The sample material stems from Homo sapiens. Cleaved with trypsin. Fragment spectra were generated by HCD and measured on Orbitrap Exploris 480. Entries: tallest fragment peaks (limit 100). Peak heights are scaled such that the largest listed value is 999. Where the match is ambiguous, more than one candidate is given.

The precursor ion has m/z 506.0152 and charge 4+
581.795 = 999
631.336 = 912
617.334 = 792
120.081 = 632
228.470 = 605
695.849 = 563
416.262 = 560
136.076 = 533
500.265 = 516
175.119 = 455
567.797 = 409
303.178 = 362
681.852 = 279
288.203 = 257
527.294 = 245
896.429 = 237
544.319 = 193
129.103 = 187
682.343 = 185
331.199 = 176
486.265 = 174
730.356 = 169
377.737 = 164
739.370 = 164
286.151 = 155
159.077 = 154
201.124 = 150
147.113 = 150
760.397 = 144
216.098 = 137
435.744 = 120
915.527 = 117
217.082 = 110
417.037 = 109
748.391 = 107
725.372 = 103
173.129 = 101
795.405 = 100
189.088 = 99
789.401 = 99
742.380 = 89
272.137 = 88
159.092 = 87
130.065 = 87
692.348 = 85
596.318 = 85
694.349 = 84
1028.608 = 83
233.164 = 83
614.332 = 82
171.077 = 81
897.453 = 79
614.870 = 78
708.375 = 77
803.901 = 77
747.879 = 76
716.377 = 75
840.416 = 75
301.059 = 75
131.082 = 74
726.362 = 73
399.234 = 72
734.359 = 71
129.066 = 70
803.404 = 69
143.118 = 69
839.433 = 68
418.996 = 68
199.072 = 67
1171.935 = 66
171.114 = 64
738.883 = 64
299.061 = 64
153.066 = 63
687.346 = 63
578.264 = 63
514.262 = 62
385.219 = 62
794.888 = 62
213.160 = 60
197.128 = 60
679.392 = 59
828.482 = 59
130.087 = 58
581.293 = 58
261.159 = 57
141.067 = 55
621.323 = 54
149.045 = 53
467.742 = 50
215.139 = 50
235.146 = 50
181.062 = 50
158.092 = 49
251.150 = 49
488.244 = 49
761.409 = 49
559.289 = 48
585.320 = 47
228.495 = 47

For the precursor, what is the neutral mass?
A neutral mass of 2020.032 Da follows from (m/z − 1.00728) × 4.

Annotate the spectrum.
y1 +R 175.119 | y2 +Q 303.178 | y3 +L 416.262 | y4 +Q 544.319 | y6 +ES 760.397 | b2 +RD 272.137 | b3 +L 385.219 | b4 +E 514.262 | b7++ +SLR 435.744 | b8++ +E 500.265 | b9++ +Y 581.795 | b10++ +V 631.336 | b11++ +E 695.849 | b12++ +S 739.370 | b13++ +Q 803.404 | y1-NH3 158.092 | y2-NH3 286.151 | y3-NH3 399.234 | y4-NH3 527.294 | y5-NH3 614.332 | y6-H2O 742.380 | b11-NH3++ 687.346 | b12-H2O++ 730.356 | b13-NH3++ 794.888 | a4 486.265 | internal SL-CO 173.129 | internal ES-CO 189.088 | internal ES-H2O 199.072 | internal SL 201.124 | internal SQ 216.098 | internal ES 217.082 | Imm-Y 136.076 | b13++ isotope 803.901

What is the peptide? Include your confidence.
RDLESLREYVESQLQR (prob. 99%)